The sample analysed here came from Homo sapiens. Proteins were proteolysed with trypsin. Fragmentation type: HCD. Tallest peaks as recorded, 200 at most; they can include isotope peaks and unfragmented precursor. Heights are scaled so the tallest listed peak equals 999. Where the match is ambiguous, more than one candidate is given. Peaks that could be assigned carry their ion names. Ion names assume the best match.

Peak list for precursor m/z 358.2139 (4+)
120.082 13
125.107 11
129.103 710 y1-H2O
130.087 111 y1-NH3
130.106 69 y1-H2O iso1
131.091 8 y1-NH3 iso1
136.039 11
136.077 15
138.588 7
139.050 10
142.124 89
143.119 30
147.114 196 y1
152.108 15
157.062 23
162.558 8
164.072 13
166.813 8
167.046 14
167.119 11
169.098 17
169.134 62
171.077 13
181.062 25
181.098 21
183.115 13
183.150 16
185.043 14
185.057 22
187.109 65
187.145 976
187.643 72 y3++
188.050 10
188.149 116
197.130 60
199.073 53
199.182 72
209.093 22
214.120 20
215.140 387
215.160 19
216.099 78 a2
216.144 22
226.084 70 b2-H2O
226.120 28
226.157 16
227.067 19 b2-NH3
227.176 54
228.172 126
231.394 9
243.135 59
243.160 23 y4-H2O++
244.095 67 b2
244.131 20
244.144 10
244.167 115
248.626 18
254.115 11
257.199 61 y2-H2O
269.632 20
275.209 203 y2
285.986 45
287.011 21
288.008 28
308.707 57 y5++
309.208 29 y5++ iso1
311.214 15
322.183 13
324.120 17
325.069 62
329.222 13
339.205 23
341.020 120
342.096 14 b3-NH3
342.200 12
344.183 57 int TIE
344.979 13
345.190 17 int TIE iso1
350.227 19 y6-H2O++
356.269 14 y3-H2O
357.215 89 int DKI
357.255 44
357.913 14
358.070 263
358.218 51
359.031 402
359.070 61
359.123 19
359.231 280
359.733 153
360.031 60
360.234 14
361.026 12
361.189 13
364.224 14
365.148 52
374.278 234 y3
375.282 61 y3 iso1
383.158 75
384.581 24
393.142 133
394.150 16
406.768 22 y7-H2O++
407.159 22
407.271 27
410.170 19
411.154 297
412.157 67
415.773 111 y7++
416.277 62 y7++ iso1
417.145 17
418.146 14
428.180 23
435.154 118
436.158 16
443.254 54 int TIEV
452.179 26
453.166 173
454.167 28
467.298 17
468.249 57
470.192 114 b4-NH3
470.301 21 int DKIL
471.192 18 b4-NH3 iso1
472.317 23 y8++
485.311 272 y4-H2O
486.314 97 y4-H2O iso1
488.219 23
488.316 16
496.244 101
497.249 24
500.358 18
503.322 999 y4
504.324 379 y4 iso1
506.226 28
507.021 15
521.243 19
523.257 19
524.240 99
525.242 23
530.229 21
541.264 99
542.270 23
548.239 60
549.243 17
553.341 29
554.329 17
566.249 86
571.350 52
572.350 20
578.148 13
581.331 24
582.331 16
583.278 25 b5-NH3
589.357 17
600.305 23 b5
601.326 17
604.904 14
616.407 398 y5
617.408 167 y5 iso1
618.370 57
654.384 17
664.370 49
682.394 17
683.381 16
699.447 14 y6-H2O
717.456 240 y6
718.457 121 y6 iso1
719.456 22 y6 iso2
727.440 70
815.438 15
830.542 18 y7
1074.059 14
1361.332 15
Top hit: NEDKILTIEVKK (99%)
Mods: none
Calculated monoisotopic mass: 1428.8188 Da
Intensity explained: 44%
Backbone bonds with an ion: 9 of 11
Species: Homo sapiens
Order not shown by the fragments: N1-E2, D3-K4